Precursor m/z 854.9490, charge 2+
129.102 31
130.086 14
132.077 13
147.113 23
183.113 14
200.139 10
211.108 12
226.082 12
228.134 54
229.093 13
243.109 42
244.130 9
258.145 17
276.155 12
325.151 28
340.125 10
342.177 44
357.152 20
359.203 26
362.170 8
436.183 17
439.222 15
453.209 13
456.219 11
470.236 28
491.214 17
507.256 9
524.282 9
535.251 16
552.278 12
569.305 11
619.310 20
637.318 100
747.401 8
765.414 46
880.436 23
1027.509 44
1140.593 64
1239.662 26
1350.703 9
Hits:
- LNNQVLFDKPTYEK: 99%
Mods: none; Chemical formula: C78H121N19O24; Matched intensity: 86%; Bond coverage: 11 of 13; Neutral mass: 1707.883 Da; Residues the ladder does not order: L1-N2, P10-T11
Interpreted peaks: y1-H2O = 129.102, y1-NH3 = 130.086, y1 = 147.113, a2 = 200.139, b2-NH3 = 211.108, b2 = 228.134, internal NN = 229.093, internal NQ = 243.109, internal DK = 244.130, y2-H2O = 258.145, y2 = 276.155, b3-NH3 = 325.151, b3 = 342.177, internal NNQ = 357.152, internal PTY = 362.170, y3 = 439.222, b4-NH3 = 453.209, internal NNQV = 456.219, b4 = 470.236, internal PTYE = 491.214, b5-NH3 = 552.278, b5 = 569.305, y5-H2O = 619.310, y5 = 637.318, y6-H2O = 747.401, y6 = 765.414, y7 = 880.436, y8 = 1027.509, y9 = 1140.593, y10 = 1239.662, y11-NH3 = 1350.703

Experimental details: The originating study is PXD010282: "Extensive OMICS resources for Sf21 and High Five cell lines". Organisms in this study: Spodoptera frugiperda and Trichoplusia ni. Conditions of this sample: strain: Sf21; material: cells; extract: tryptic peptides, high pH reversed-phase prefractionated; method: MaxQuant Andromeda peak list, HCD FTMS. Digestion enzyme: trypsin. Fragments with a clear isotope pattern were recalculated as singly charged ions.